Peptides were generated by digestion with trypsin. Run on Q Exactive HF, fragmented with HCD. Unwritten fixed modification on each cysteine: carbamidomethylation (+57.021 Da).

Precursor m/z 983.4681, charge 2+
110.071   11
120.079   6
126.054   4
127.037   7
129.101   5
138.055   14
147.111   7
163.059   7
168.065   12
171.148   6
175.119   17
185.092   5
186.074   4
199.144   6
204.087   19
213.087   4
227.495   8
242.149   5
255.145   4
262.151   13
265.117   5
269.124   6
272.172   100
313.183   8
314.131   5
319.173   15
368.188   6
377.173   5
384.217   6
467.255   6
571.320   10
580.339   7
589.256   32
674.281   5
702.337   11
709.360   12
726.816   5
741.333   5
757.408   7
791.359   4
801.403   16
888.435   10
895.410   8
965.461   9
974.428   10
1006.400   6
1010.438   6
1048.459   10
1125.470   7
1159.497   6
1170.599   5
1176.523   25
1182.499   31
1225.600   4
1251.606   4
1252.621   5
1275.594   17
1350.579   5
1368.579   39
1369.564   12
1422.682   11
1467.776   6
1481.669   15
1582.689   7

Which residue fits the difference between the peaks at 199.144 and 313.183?
Here the gap is 114.039, a match for asparagine (N) with its residue mass of 114.043.

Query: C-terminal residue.
Arginine, i.e. R.

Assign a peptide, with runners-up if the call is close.
VVNATLWGDDADKFDGSR
Est. probability: 99%
Not ruled out: n/a

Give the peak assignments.
Imm-F (120.079), a2+ (171.148), y1+ (175.119), b2+ (199.144), y2+ (262.151), b3+ (313.183), y3+ (319.173), b4+ (384.217), b5-H2O+ (467.255), b6-H2O+ (580.339), y6+ (709.360), y13++ (741.333), y8+ (895.410), y9+ (1010.438), y10+ (1125.470), y11+ (1182.499), y12-H2O+ (1350.579), y12+ (1368.579), y13+ (1481.669), y14+ (1582.689)